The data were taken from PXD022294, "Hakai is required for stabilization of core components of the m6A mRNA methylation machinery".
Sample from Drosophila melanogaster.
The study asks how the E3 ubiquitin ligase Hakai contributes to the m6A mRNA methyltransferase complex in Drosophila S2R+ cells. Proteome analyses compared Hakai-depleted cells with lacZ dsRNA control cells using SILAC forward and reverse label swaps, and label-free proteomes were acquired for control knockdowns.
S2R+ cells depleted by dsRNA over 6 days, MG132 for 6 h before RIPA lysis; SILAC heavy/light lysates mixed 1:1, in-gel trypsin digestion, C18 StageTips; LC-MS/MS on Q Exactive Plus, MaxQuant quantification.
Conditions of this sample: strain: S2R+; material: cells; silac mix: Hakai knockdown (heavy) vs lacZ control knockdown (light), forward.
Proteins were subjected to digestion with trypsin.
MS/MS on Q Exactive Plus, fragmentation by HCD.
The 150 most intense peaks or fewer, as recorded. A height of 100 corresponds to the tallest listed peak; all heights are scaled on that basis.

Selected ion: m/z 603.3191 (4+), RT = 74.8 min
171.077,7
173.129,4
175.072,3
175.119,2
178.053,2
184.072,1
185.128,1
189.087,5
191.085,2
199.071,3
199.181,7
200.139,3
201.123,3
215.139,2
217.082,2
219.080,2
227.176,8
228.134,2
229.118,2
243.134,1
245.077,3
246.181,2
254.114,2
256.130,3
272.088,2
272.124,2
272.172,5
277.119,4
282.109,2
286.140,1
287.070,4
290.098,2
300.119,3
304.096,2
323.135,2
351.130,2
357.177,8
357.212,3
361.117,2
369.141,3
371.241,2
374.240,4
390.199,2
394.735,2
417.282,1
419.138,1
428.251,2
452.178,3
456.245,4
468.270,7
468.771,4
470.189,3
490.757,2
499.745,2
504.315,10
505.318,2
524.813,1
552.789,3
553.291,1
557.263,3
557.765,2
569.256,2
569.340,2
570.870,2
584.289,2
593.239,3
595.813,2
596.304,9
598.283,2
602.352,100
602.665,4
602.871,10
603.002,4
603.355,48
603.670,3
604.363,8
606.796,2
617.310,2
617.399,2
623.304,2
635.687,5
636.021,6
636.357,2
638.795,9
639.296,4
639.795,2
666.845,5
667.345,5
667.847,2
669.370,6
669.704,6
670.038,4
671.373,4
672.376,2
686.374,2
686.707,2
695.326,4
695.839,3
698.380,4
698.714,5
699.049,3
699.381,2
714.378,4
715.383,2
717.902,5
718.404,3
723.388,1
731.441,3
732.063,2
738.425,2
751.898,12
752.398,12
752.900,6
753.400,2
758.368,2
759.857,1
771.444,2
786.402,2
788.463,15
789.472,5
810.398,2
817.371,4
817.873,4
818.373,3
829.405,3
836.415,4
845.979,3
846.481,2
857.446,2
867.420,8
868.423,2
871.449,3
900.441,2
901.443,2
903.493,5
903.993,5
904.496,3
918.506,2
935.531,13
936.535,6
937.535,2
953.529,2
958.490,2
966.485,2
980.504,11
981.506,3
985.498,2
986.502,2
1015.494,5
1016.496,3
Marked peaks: y4 = 417.282 | y5 = 504.315 | y6 = 617.399 | y7 = 731.441 | y8 = 788.463 | y8++ = 394.735 | y9 = 935.531 | y9++ = 468.270 | y10++ = 524.813 | y13++ = 669.370 | y14++ = 717.902 | y17++ = 845.979 | y18++ = 903.493 | y19+++ = 635.687 | y21+++ = 698.380 | y22+++ = 732.063 | b2 = 217.082 | y9-NH3 = 918.506 | b2-H2O = 199.071 | b3-H2O = 300.119 | a2 = 189.087 | int. VDG = 272.124 | int. KPTT = 428.251 | y9++ isotope = 468.771 | y5 isotope = 505.318 | y19+++ isotope = 636.021 | y19+++ 2nd isotope = 636.357 | y21+++ isotope = 698.714 | y21+++ 2nd isotope = 699.049 | y21+++ 3rd isotope = 699.381 | y14++ isotope = 718.404 | y8 isotope = 789.472 | y17++ isotope = 846.481 | y18++ isotope = 903.993 | y18++ 2nd isotope = 904.496 | y9 isotope = 936.535 | y9 2nd isotope = 937.535
Match: ESTSTVDGAKPTTSIFGNISAAKK
ID confidence: almost certain, 99%
Chemical formula: C103H172N28O38 | Monoisotopic mass: 2409.2387 Da | Precursor mass error: +3.5 ppm | Matched intensity: 23% | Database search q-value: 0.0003 | Source protein: Nuclear pore complex protein Nup50 (Nup50, Q7K0D8) | Residues: 149-172 | Species: Drosophila melanogaster | Measured neutral mass: 2409.247 Da | Order taken from the database: E1-S2, S4-T5, G8-K10, T12-S14, A21-K24
Probably co-isolated: SSDELYM[Oxidation]C[Nethylmaleimide]GGHGVAIK/3 at m/z 603.27, with b2 = 175.072 | b3 = 290.098 | b4 = 419.138 | y8 = 738.425 | y9 = 966.485